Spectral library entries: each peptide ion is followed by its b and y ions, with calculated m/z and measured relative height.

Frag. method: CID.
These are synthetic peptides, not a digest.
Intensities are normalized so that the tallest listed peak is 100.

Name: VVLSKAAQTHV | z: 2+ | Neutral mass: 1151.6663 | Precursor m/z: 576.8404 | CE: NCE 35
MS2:
	199.144 16 [b2]
	255.145 10 [y2]
	264.181 1 [b5^2]
	278.148 1 [y5^2]
	312.228 7 [b3]
	356.193 13 [y3]
	377.714 6 [y7^2]
	399.248 8 [b8^2]
	399.260 8 [b4]
	421.230 12 [y8^2]
	477.772 100 [y9^2]
	484.251 8 [y4]
	518.301 47 [b10^2]
	527.306 76 [y10^2]
	527.355 76 [b5]
	555.289 24 [y5]
	598.392 7 [b6]
	626.326 48 [y6]
	669.429 12 [b7]
	754.421 20 [y7]
	797.488 15 [b8]
	841.453 39 [y8]
	898.536 13 [b9]
	954.537 39 [y9]
	1035.595 1 [b10]
	1053.605 1 [y10]

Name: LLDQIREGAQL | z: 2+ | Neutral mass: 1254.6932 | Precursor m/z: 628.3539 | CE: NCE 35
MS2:
	227.175 15 [b2]
	260.160 11 [y2]
	331.198 3 [y3]
	337.185 1 [y6^2]
	342.202 12 [b3]
	370.227 2 [b6^2]
	388.219 4 [y4]
	457.756 1 [y8^2]
	463.259 1 [b8^2]
	470.261 17 [b4]
	498.777 14 [b9^2]
	515.270 15 [y9^2]
	517.262 16 [y5]
	562.807 100 [b10^2]
	571.812 15 [y10^2]
	583.345 30 [b5]
	673.363 66 [y6]
	739.446 30 [b6]
	786.447 24 [y7]
	868.489 14 [b7]
	914.505 13 [y8]
	925.510 12 [b8]
	996.547 46 [b9]
	1029.532 45 [y9]
	1124.606 4 [b10]
	1142.616 1 [y10]

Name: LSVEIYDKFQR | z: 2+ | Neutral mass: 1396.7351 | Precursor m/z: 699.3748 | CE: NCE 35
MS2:
	201.123 2 [b2]
	300.192 1 [b3]
	303.178 6 [y2]
	347.188 1 [y5^2]
	429.234 27 [b4]
	450.246 25 [y3]
	485.261 13 [y7^2]
	542.318 9 [b5]
	548.290 1 [b9^2]
	549.783 19 [y8^2]
	578.341 86 [y4]
	599.317 50 [y9^2]
	642.833 42 [y10^2]
	693.368 29 [y5]
	705.382 1 [b6]
	820.409 22 [b7]
	856.431 100 [y6]
	948.504 4 [b8]
	969.515 46 [y7]
	1095.572 4 [b9]
	1098.558 27 [y8]
	1197.626 6 [y9]
	1223.631 7 [b10]
	1284.658 1 [y10]

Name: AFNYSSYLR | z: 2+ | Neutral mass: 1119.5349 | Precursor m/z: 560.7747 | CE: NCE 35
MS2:
	175.119 3 [y1]
	219.113 21 [b2]
	288.203 8 [y2]
	313.169 1 [y5^2]
	333.156 20 [b3]
	394.701 1 [y6^2]
	451.266 34 [y3]
	451.722 34 [y7^2]
	496.219 33 [b4]
	525.256 11 [y8^2]
	538.298 32 [y4]
	583.251 10 [b5]
	625.330 91 [y5]
	670.283 4 [b6]
	788.394 55 [y6]
	833.346 3 [b7]
	902.437 100 [y7]
	946.430 7 [b8]
	1049.505 1 [y8]

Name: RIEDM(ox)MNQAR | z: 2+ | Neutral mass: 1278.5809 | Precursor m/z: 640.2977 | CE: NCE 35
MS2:
	246.156 1 [y2]
	270.192 1 [b2]
	331.152 1 [b5^2]
	374.215 2 [y3]
	383.670 1 [y6^2]
	396.673 1 [b6^2]
	399.235 12 [b3]
	453.694 2 [b7^2]
	488.258 3 [y4]
	514.262 100 [b4]
	517.723 2 [b8^2]
	553.242 4 [b9^2]
	619.298 7 [y5]
	661.297 1 [b5]
	766.333 74 [y6]
	792.338 5 [b6]
	881.360 10 [y7]
	906.381 2 [b7]
	1010.403 2 [y8]
	1034.439 5 [b8]
	1105.476 6 [b9]
	1123.487 4 [y9]

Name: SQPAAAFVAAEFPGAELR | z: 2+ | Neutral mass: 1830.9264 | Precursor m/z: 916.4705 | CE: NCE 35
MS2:
	288.203 4 [y2]
	313.151 1 [b3]
	384.188 1 [b4]
	417.246 5 [y3]
	455.225 3 [b5]
	488.283 2 [y4]
	495.256 1 [y9^2]
	526.262 5 [b6]
	545.304 6 [y5]
	580.309 1 [y11^2]
	642.357 100 [y6]
	653.843 1 [y12^2]
	673.330 10 [b7]
	689.362 1 [y13^2]
	724.880 1 [y14^2]
	760.399 1 [y15^2]
	772.399 26 [b8]
	789.425 87 [y7]
	808.925 50 [y16^2]
	843.436 27 [b9]
	918.468 2 [y8]
	989.505 63 [y9]
	1043.516 42 [b11]
	1060.542 68 [y10]
	1159.611 33 [y11]
	1190.584 39 [b12]
	1287.637 2 [b13]
	1306.679 23 [y12]
	1344.658 1 [b14]
	1377.716 12 [y13]
	1415.695 5 [b15]
	1448.753 5 [y14]
	1519.790 1 [y15]
	1544.738 3 [b16]
	1616.843 6 [y16]
	1657.822 2 [b17]

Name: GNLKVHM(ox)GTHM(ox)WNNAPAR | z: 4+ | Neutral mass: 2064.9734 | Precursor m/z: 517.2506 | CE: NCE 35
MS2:
	172.072 5 [b2]
	172.108 5 [y3^2]
	175.119 5 [y1]
	207.627 1 [y4^2]
	217.131 1 [b6^3]
	246.156 2 [y2]
	264.648 1 [y5^2]
	266.143 1 [b7^3]
	285.150 2 [b8^3]
	285.156 2 [b3]
	321.670 1 [y6^2]
	325.193 9 [b6^2]
	343.209 75 [y3]
	364.519 1 [b10^3]
	398.710 5 [b7^2]
	405.189 1 [y10^3]
	413.251 7 [b4]
	413.530 7 [b11^3]
	414.246 20 [y4]
	424.196 1 [y11^3]
	427.221 1 [b8^2]
	473.208 6 [y12^3]
	475.557 9 [b12^3]
	477.745 1 [b9^2]
	488.227 14 [y8^2]
	512.319 1 [b5]
	513.571 1 [b13^3]
	518.894 1 [y13^3]
	528.289 16 [y5]
	546.274 42 [b10^2]
	551.586 100 [b14^3]
	551.917 100 [y14^3]
	575.265 52 [b15^3]
	594.616 12 [y15^3]
	607.280 1 [y10^2]
	607.615 1 [b16^3]
	619.792 8 [b11^2]
	631.295 1 [b17^3]
	632.310 21 [y16^3]
	635.791 4 [y11^2]
	642.332 10 [y6]
	649.378 6 [b6]
	709.309 6 [y12^2]
	712.832 3 [b12^2]
	769.853 6 [b13^2]
	777.838 1 [y13^2]
	796.413 1 [b7]
	826.875 19 [b14^2]
	827.372 19 [y14^2]
	828.411 9 [y7]
	853.435 2 [b8]
	862.393 3 [b15^2]
	891.420 1 [y15^2]
	946.438 1 [b17^2]
	954.483 1 [b9]
	1091.542 1 [b10]

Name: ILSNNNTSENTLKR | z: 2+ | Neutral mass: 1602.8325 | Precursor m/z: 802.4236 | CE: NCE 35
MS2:
	303.214 10 [y2]
	314.207 3 [b3]
	416.298 3 [y3]
	424.235 2 [y7^2]
	428.250 3 [b4]
	474.759 1 [y8^2]
	517.346 20 [y4]
	531.781 14 [y9^2]
	542.293 3 [b5]
	588.802 6 [y10^2]
	631.389 26 [y5]
	645.823 29 [y11^2]
	656.336 22 [b6]
	689.339 100 [y12^2]
	715.368 2 [b13^2]
	745.882 32 [y13^2]
	757.384 21 [b7]
	760.431 12 [y6]
	844.416 5 [b8]
	847.463 25 [y7]
	948.511 29 [y8]
	973.458 1 [b9]
	1062.554 22 [y9]
	1087.501 6 [b10]
	1176.597 13 [y10]
	1290.640 3 [y11]
	1301.633 2 [b12]
	1377.672 25 [y12]
	1429.728 6 [b13]
	1490.756 1 [y13]

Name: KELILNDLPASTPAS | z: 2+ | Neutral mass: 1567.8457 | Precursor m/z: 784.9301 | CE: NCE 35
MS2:
	258.145 2 [b2]
	274.140 42 [y3]
	371.229 4 [b3]
	375.187 10 [y4]
	462.219 3 [y5]
	470.279 1 [b8^2]
	484.313 12 [b4]
	533.257 2 [y6]
	554.324 1 [b10^2]
	597.397 12 [b5]
	630.309 92 [y7]
	648.364 6 [b12^2]
	696.890 5 [b13^2]
	711.440 8 [b6]
	732.409 34 [b14^2]
	743.393 13 [y8]
	826.467 13 [b7]
	858.420 3 [y9]
	939.551 87 [b8]
	972.463 10 [y10]
	1036.604 3 [b9]
	1085.547 12 [y11]
	1107.641 22 [b10]
	1194.673 16 [b11]
	1198.631 3 [y12]
	1295.721 100 [b12]
	1311.715 2 [y13]
	1440.758 1 [y14]
	1463.810 1 [b14]